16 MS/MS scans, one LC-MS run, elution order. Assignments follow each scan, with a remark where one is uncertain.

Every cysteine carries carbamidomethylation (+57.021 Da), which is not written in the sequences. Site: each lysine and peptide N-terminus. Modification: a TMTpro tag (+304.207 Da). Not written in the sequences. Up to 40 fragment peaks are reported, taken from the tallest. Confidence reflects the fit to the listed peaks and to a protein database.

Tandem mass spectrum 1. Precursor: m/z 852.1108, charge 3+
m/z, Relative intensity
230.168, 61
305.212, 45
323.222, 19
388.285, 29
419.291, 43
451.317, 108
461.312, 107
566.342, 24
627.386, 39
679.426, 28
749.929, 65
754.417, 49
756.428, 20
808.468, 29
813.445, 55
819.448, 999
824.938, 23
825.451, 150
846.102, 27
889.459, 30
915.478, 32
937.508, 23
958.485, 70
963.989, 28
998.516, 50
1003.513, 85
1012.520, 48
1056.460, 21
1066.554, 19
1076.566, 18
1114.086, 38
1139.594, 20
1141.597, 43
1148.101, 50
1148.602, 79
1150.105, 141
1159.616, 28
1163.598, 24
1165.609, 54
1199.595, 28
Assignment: RPS[+79.9663]ESDKEEELDK
Estimated probability: 0.95
Elemental formula: C87[13C]21H180N21[15N]6O40P; Share of listed intensity explained: 65%; Order not fixed by the main ion series: P2-S3, E4-D6
Annotation: 451.317 y(1) | 566.342 y(2) | 679.426 y(3) | 808.468 y(4) | 937.508 y(5) | 1066.554 y(6) | 749.929 y(7)^2 | 915.478 y(10)^2 | 461.312 b(1) | 1056.460 b(6) | 998.516 y(12)-98^2 | 627.386 b(3)-98 | 756.428 b(4)-98 | 958.485 b(6)-98 | 824.938 b(9)-98^2 | 889.459 b(10)-98^2 | 1003.513 b(12)-98^2 | 819.448 precursor-98^3 | 846.102 precursor-18^3 | 305.212 tag ion

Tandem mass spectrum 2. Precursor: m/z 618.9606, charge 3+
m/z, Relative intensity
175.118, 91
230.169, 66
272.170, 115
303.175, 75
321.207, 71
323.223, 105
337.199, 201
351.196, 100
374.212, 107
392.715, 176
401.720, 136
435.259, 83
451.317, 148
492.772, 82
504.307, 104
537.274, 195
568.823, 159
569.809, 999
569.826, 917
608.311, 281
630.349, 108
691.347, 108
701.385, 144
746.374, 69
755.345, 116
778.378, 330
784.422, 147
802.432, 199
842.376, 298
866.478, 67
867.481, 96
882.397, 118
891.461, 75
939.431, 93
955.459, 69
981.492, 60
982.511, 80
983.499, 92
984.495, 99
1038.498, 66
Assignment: AGAGS[+79.9663]ATLSM[+15.9949]AYAGAR
Estimated probability: 0.98
Elemental formula: C68[13C]7H125N20[15N]2O28PS; Share of listed intensity explained: 37%; Order not fixed by the main ion series: A1-A3, G4-T7, G14-A15
Annotation: 175.118 y(1) | 303.175 y(3) | 374.212 y(4) | 537.274 y(5) | 608.311 y(6) | 755.345 y(7) | 842.376 y(8) | 955.459 y(9) | 504.307 b(3) | 691.347 y(7)-64 | 778.378 y(8)-64 | 891.461 y(9)-64 | 1038.498 y(10)-18 | 630.349 b(5)-98 | 701.385 b(6)-98 | 802.432 b(7)-98 | 882.397 b(7)-18

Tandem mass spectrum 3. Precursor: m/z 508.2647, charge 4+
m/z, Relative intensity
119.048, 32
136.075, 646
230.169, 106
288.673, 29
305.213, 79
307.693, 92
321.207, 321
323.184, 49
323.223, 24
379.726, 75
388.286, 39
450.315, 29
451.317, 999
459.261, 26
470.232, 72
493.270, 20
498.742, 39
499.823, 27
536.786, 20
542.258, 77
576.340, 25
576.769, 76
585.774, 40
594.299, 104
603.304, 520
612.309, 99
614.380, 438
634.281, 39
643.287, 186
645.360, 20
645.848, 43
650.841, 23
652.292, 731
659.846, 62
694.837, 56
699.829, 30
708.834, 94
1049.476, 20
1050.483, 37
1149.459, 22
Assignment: RDS[+79.9663]LTGSSDLYK
Estimated probability: 0.98
Elemental formula: C72[13C]14H143N18[15N]4O31P; Share of listed intensity explained: 79%; Order not fixed by the main ion series: R1-D2, S3-D9
Annotation: 451.317 y(1) | 614.380 y(2) | 307.693 y(2)^2 | 576.340 b(2) | 288.673 b(2)^2 | 652.292 b(9)^2 | 708.834 b(10)^2 | 645.360 b(3)-98 | 323.184 b(3)-98^2 | 379.726 b(4)-98^2 | 470.232 b(5)-18^2 | 498.742 b(6)-18^2 | 542.258 b(7)-18^2 | 585.774 b(8)-18^2 | 603.304 b(9)-98^2 | 643.287 b(9)-18^2 | 659.846 b(10)-98^2 | 699.829 b(10)-18^2 | 136.075 imm(Y) | 305.213 tag ion

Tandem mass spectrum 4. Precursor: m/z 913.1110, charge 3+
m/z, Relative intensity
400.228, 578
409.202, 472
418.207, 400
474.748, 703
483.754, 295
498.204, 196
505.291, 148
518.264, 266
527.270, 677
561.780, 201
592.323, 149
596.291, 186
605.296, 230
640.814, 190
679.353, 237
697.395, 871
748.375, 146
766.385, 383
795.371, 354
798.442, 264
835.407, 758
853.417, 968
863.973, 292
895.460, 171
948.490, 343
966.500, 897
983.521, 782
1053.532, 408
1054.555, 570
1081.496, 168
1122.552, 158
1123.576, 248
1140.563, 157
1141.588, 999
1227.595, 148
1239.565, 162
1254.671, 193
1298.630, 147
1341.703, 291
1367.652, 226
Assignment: AESSSSISSSASLSAANTPTVGVS[+79.9663]R
Estimated probability: 0.95
Elemental formula: C102[13C]7H187N30[15N]2O47P; Share of listed intensity explained: 71%; Order not fixed by the main ion series: A1-E2, S12-L13, S14-A15, A16-T18, P19-V21, G22-R25
Annotation: 498.204 y(4) | 795.371 y(7) | 1081.496 y(10) | 1239.565 y(12) | 505.291 b(2) | 592.323 b(3) | 679.353 b(4) | 766.385 b(5) | 853.417 b(6) | 966.500 b(7) | 1053.532 b(8) | 1140.563 b(9) | 1227.595 b(10) | 1298.630 b(11) | 400.228 y(4)-98 | 697.395 y(7)-98 | 798.442 y(8)-98 | 983.521 y(10)-98 | 1054.555 y(11)-98 | 1141.588 y(12)-98 | 1254.671 y(13)-98 | 1341.703 y(14)-98 | 748.375 b(5)-18 | 835.407 b(6)-18 | 948.490 b(7)-18 | 1122.552 b(9)-18 | 1367.652 b(12)-18

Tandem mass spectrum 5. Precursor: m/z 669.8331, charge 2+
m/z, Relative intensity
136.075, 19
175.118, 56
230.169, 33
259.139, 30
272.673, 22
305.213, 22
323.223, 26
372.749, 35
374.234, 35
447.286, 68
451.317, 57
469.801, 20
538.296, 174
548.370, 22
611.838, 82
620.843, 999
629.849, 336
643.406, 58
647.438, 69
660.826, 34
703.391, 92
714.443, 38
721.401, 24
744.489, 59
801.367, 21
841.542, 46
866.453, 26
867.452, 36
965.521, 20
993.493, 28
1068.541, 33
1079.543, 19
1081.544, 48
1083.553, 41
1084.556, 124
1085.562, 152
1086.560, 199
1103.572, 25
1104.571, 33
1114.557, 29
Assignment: S[+79.9663]LTDYVTR
Estimated probability: 0.98
Elemental formula: C49[13C]7H93N12[15N]2O21P; Share of listed intensity explained: 46%; Order not fixed by the main ion series: L2-D4, Y5-T7
Annotation: 175.118 y(1) | 538.296 y(4) | 867.452 y(7) | 801.367 b(4) | 259.139 y(2)-17 | 703.391 b(4)-98 | 866.453 b(5)-98 | 965.521 b(6)-98 | 620.843 precursor-98^2 | 660.826 precursor-18^2 | 136.075 imm(Y) | 305.213 tag ion

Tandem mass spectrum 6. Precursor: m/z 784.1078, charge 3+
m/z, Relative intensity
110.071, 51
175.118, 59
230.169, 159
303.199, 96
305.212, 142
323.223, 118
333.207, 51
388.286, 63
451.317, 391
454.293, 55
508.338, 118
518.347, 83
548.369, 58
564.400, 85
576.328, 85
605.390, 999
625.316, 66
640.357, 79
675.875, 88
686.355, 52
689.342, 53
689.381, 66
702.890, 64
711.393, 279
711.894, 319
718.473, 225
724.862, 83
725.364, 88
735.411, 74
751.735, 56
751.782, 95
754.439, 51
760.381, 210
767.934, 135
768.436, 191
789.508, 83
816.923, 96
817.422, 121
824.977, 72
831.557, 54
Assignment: KTS[+79.9663]EDQAAILPGK
Estimated probability: 0.80
Also possible: KT[+79.9663]SEDQAAILPGK, probability 0.20
Positional isomers that this scan does not fully resolve.
Annotation for the leading candidate: 451.317 y(1) | 508.338 y(2) | 605.390 y(3) | 303.199 y(3)^2 | 718.473 y(4) | 831.557 y(5) | 625.316 b(5)^2 | 689.342 b(6)^2 | 724.862 b(7)^2 | 760.381 b(8)^2 | 816.923 b(9)^2 | 454.293 b(3)-98^2 | 576.328 b(5)-98^2 | 640.357 b(6)-98^2 | 675.875 b(7)-98^2 | 711.393 b(8)-98^2 | 767.934 b(9)-98^2 | 305.212 tag ion | 711.894 b(8)-98^2 13C | 725.364 b(7)^2 13C | 768.436 b(9)-98^2 13C | 817.422 b(9)^2 13C

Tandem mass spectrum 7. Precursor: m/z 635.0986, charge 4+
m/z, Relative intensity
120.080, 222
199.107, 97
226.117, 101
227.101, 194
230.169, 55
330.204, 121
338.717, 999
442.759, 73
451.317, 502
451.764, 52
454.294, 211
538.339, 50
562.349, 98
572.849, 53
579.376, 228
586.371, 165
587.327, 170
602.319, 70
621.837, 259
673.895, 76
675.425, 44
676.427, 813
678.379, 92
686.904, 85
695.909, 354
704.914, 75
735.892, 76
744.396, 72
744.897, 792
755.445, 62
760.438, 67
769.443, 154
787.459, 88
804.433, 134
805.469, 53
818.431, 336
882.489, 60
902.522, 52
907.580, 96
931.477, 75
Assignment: KTS[+79.9663]PASLDFPEPQK
Estimated probability: 0.90
Also possible: KT[+79.9663]SPASLDFPEPQK, probability 0.05
Positional isomers that this scan does not fully resolve.
Elemental formula: C93[13C]21H185N20[15N]6O35P; Share of listed intensity explained: 87%; Order not fixed by the main ion series: K1-A5, S6-D8
Annotation for the leading candidate: 451.317 y(1) | 579.376 y(2) | 676.427 y(3) | 338.717 y(3)^2 | 805.469 y(4) | 902.522 y(5) | 451.764 y(5)^2 | 587.327 b(5)^2 | 744.897 b(8)^2 | 818.431 b(9)^2 | 931.477 b(11)^2 | 562.349 y(2)-17 | 330.204 y(3)-17^2 | 787.459 y(4)-18 | 442.759 y(5)-18^2 | 907.580 b(3)-98 | 454.294 b(3)-98^2 | 538.339 b(5)-98^2 | 621.837 b(6)-18^2 | 678.379 b(7)-18^2 | 695.909 b(8)-98^2 | 735.892 b(8)-18^2 | 769.443 b(9)-98^2 | 882.489 b(11)-98^2 | 199.107 int. PE-28 | 226.117 int. PQ | 227.101 int. PE | 120.080 imm(F)

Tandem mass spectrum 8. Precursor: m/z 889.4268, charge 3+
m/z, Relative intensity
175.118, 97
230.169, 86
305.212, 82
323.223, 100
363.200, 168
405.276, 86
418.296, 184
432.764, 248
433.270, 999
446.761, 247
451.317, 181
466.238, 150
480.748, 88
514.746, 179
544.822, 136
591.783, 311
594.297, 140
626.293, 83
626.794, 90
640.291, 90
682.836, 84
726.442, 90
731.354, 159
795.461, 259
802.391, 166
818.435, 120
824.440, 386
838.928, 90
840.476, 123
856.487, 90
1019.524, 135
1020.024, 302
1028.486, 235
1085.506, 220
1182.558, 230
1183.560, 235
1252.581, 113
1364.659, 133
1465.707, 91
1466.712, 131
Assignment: QPPVS[+79.9663]PLTLS[+79.9663]PGPEAHQGFSR
Estimated probability: 0.99
Elemental formula: C106[13C]7H179N29[15N]2O39P2; Share of listed intensity explained: 60%; Order not fixed by the main ion series: P2-V4, S5-S10, P13-E14, G18-S20
Annotation: 175.118 y(1) | 466.238 y(4) | 594.297 y(5) | 731.354 y(6) | 802.391 y(7) | 1028.486 y(9) | 514.746 y(9)^2 | 1085.506 y(10) | 1182.558 y(11) | 591.783 y(11)^2 | 433.270 b(1) | 726.442 b(4) | 626.293 y(12)-98^2 | 1364.659 y(13)-98 | 682.836 y(13)-98^2 | 1465.707 y(14)-98 | 795.461 b(5)-98 | 405.276 a(1) | 305.212 tag ion | 626.794 y(12)-98^2 13C | 1183.560 y(11) 13C | 1466.712 y(14)-98 13C

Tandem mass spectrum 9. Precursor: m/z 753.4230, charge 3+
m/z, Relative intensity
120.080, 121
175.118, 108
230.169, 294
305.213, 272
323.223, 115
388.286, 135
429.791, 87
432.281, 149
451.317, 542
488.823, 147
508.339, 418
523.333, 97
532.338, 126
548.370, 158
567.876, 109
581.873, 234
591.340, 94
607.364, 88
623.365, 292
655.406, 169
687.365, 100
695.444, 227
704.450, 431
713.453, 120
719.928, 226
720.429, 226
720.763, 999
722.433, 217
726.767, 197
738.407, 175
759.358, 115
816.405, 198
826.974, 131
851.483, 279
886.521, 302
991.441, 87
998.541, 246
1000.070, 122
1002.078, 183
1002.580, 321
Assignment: KGS[+79.9663]ISVFEVDGK
Estimated probability: 0.95
Elemental formula: C80[13C]21H168N17[15N]6O31P; Share of listed intensity explained: 55%; Order not fixed by the main ion series: K1-V6
Annotation: 451.317 y(1) | 508.339 y(2) | 623.365 y(3) | 722.433 y(4) | 851.483 y(5) | 998.541 y(6) | 432.281 b(3)-98^2 | 488.823 b(4)-98^2 | 532.338 b(5)-98^2 | 581.873 b(6)-98^2 | 655.406 b(7)-98^2 | 719.928 b(8)-98^2 | 826.974 b(10)-98^2 | 720.763 precursor-98^3 | 120.080 imm(F) | 305.213 tag ion | 720.429 b(8)-98^2 13C

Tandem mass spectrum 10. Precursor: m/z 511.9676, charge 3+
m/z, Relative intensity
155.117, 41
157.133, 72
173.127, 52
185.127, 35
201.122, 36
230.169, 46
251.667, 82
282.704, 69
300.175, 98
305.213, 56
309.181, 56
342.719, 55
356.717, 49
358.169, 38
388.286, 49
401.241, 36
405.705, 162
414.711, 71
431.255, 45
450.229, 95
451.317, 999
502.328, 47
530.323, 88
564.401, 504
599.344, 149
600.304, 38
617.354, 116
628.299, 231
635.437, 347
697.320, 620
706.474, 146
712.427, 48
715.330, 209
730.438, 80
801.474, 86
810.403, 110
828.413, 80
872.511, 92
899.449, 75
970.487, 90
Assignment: S[+79.9663]GVSLAALK
Estimated probability: 0.95
Elemental formula: C53[13C]14H119N12[15N]4O21P; Share of listed intensity explained: 79%; Order not fixed by the main ion series: S1-V3
Annotation: 451.317 y(1) | 564.401 y(2) | 282.704 y(2)^2 | 635.437 y(3) | 706.474 y(4) | 628.299 b(3) | 715.330 b(4) | 828.413 b(5) | 899.449 b(6) | 970.487 b(7) | 431.255 b(2)-98 | 530.323 b(3)-98 | 617.354 b(4)-98 | 697.320 b(4)-18 | 730.438 b(5)-98 | 810.403 b(5)-18 | 801.474 b(6)-98 | 872.511 b(7)-98 | 600.304 a(3) | 157.133 int. LA-28 | 173.127 int. SL-28 | 185.127 int. LA | 201.122 int. SL | 305.213 tag ion

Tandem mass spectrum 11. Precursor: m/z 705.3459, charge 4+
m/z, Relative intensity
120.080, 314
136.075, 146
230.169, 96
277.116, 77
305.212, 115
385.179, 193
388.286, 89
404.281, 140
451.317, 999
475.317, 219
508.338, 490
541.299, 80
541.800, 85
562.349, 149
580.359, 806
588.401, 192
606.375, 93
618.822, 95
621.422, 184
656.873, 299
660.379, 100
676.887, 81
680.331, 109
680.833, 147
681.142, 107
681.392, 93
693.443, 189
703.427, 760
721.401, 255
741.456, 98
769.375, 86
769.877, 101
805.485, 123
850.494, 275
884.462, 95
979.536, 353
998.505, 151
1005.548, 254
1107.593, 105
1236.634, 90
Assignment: VALDFEQEM[+15.9949]AT[+79.9663]AASSSSLEK
Estimated probability: 0.30
Also possible: VALDFEQEM[+15.9949]ATAAS[+79.9663]SSSLEK, probability 0.20; VALDFEQEM[+15.9949]ATAASS[+79.9663]SSLEK, probability 0.20; VALDFEQEM[+15.9949]ATAASSS[+79.9663]SLEK, probability 0.15
Positional isomers that this scan does not fully resolve.
Annotation for the leading candidate: 451.317 y(1) | 580.359 y(2) | 693.443 y(3) | 404.281 b(1) | 475.317 b(2) | 588.401 b(3) | 703.427 b(4) | 850.494 b(5) | 979.536 b(6) | 1107.593 b(7) | 1236.634 b(8) | 562.349 y(2)-18 | 277.116 int. FE | 120.080 imm(F) | 305.212 tag ion

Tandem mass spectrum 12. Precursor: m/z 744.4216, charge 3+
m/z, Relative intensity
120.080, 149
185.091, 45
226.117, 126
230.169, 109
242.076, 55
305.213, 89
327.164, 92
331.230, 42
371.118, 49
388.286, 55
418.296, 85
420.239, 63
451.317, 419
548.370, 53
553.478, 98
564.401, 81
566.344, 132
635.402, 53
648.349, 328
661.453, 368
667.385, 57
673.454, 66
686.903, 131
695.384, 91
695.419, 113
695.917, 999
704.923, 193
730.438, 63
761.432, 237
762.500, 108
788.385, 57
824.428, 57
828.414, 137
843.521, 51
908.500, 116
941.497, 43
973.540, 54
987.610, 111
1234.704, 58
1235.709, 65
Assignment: SVS[+79.9663]GLLTTTPQTPIK
Estimated probability: 0.85
Also possible: S[+79.9663]VSGLLTTTPQTPIK, probability 0.10
Positional isomers that this scan does not fully resolve.
Elemental formula: C84[13C]14H170N19[15N]4O32P; Share of listed intensity explained: 30%; Order not fixed by the main ion series: S1-L5, P10-Q11
Annotation for the leading candidate: 451.317 y(1) | 564.401 y(2) | 661.453 y(3) | 331.230 y(3)^2 | 762.500 y(4) | 987.610 y(6) | 828.414 b(5) | 941.497 b(6) | 730.438 b(5)-98 | 843.521 b(6)-98 | 327.164 int. TPQ | 305.213 tag ion

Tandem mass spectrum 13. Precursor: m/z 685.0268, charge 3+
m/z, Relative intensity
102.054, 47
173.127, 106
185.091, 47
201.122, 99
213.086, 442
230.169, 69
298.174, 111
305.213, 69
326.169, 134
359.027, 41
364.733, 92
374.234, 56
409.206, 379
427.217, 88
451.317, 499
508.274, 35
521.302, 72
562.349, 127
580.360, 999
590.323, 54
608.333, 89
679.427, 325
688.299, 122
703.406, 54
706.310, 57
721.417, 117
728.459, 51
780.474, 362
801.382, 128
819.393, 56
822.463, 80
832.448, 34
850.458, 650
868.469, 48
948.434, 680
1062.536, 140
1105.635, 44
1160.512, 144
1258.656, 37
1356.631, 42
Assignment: S[+79.9663]FSLEPDITVEK
Estimated probability: 0.98
Elemental formula: C77[13C]14H148N15[15N]4O31P; Share of listed intensity explained: 83%; Order not fixed by the main ion series: S1-S3, P6-D7
Annotation: 451.317 y(1) | 580.360 y(2) | 679.427 y(3) | 780.474 y(4) | 1105.635 y(7) | 706.310 b(3) | 819.393 b(4) | 948.434 b(5) | 1160.512 b(7) | 562.349 y(2)-18 | 521.302 b(2)-98 | 608.333 b(3)-98 | 688.299 b(3)-18 | 721.417 b(4)-98 | 801.382 b(4)-18 | 850.458 b(5)-98 | 1062.536 b(7)-98 | 1356.631 b(9)-18 | 173.127 int. SL-28 | 185.091 int. PD-28 | 201.122 int. SL | 213.086 int. PD | 326.169 int. PDI | 427.217 int. SLEP | 102.054 imm(E) | 305.213 tag ion

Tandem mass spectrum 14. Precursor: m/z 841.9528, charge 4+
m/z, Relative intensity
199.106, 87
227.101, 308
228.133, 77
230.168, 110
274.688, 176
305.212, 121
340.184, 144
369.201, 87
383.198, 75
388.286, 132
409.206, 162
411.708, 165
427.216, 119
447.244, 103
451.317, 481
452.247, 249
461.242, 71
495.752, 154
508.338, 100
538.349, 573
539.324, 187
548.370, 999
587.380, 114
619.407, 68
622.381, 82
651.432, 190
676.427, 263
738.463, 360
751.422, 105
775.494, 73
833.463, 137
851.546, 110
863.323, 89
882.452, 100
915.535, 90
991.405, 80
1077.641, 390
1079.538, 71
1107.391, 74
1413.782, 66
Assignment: M[+15.9949]PS[+79.9663]FGVSAPGKPSLEASLEVGAPK
Estimated probability: 0.85
Elemental formula: C129[13C]21H246N29[15N]6O46PS; Share of listed intensity explained: 43%; Order not fixed by the main ion series: P2-K11, P12-E19
Annotation: 451.317 y(1) | 548.370 y(2) | 274.688 y(2)^2 | 619.407 y(3) | 676.427 y(4) | 775.494 y(5) | 452.247 b(1) | 882.452 b(11)^2 | 1079.538 b(8)-98 | 833.463 b(11)-98^2 | 228.133 int. VGA | 427.216 int. PSLE | 587.380 int. PGK | 305.212 tag ion

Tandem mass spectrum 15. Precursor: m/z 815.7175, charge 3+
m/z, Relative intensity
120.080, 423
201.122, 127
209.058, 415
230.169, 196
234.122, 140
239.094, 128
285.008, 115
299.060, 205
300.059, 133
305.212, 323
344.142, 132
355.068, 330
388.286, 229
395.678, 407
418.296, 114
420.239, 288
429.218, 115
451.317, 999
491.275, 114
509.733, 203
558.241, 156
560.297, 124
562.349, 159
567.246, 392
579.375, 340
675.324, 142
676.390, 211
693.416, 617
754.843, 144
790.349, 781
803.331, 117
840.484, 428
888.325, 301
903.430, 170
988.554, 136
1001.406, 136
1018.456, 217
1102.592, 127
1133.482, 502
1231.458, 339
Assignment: DAS[+79.9663]DDLDDLNFFNQK
Estimated probability: 0.99
Elemental formula: C91[13C]14H160N21[15N]4O39P; Share of listed intensity explained: 63%; Order not fixed by the main ion series: S3-D5, L9-F11
Annotation: 451.317 y(1) | 579.375 y(2) | 693.416 y(3) | 840.484 y(4) | 420.239 b(1) | 491.275 b(2) | 888.325 b(5) | 1001.406 b(6) | 1231.458 b(8) | 562.349 y(2)-17 | 676.390 y(3)-17 | 560.297 b(3)-98 | 675.324 b(4)-98 | 790.349 b(5)-98 | 903.430 b(6)-98 | 1018.456 b(7)-98 | 1133.482 b(8)-98 | 344.142 int. DDL | 120.080 imm(F) | 305.212 tag ion

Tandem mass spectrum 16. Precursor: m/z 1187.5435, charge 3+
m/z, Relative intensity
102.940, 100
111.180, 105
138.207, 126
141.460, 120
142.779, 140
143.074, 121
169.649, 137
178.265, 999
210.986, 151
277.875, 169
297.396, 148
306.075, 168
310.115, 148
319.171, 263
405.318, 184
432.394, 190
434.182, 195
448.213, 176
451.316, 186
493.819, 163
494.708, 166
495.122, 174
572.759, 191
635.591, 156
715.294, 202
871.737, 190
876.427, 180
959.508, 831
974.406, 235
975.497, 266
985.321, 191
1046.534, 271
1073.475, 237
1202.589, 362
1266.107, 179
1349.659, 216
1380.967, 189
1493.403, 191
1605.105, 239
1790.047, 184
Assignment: S[+79.9663]QDSTAVALSDSSSTQDFFNEPTSLLEGSR
Estimated probability: 0.75
Also possible: SQDS[+79.9663]TAVALSDSSSTQDFFNEPTSLLEGSR, probability 0.10; SQDST[+79.9663]AVALSDSSSTQDFFNEPTSLLEGSR, probability 0.05
Positional isomers that this scan does not fully resolve.
Annotation for the leading candidate: 319.171 y(3) | 448.213 y(4) | 959.508 y(9) | 1202.589 y(11) | 1349.659 y(12) | 715.294 b(3) | 974.406 b(6) | 1073.475 b(7) | 876.427 b(6)-98 | 975.497 b(7)-98 | 1046.534 b(8)-98

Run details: Experimental condition: fraction: 6. Protease for the digest: trypsin. Ions fragmented via HCD.